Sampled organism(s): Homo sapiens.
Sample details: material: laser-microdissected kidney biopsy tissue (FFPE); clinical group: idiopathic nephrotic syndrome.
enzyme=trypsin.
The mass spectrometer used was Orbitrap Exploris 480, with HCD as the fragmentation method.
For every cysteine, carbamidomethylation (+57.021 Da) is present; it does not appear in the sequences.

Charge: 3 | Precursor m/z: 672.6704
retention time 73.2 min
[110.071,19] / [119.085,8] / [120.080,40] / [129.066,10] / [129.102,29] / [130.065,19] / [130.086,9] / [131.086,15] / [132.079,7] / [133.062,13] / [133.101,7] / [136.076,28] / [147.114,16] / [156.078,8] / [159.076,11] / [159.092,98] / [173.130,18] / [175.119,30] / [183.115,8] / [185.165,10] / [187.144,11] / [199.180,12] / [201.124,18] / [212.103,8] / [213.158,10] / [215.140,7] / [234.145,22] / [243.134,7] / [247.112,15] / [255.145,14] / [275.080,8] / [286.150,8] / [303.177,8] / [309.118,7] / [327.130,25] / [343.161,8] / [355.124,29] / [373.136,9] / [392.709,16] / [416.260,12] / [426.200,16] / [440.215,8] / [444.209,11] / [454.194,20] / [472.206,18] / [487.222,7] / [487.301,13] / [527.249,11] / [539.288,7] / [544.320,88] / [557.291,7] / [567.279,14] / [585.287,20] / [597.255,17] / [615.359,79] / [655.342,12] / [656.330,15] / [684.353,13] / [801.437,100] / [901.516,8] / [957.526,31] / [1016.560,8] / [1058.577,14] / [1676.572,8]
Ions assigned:
  175.119 y1
  303.177 y2
  416.260 y3
  487.301 y4
  544.320 y5
  615.359 y6
  801.437 y7
  957.526 y9
  1058.577 y10
  373.136 b4
  472.206 b5
  585.287 b6
  684.353 b7
  286.150 y2-17
  392.709 y7-17^2
  355.124 b4-18
  454.194 b5-18
  567.279 b6-18
  159.076 a2
  444.209 a5
  557.291 a6
  129.066 int. GA
  185.165 int. VI-28
  213.158 int. VI
  275.080 int. NC
  343.161 int. GADV
  159.092 W immonium
Peptide candidates:
  EGADVIVNCTGVWAGALQR 99%
Modifications: only the fixed ones
Elemental formula: C86H138N26O28S
Theoretical neutral mass: 2014.9895 Da
Intensity explained: 58%
Source protein: D-amino-acid oxidase (DAO, P14920)
Position in protein: 173-191
Precursor neutral mass: 2014.989 Da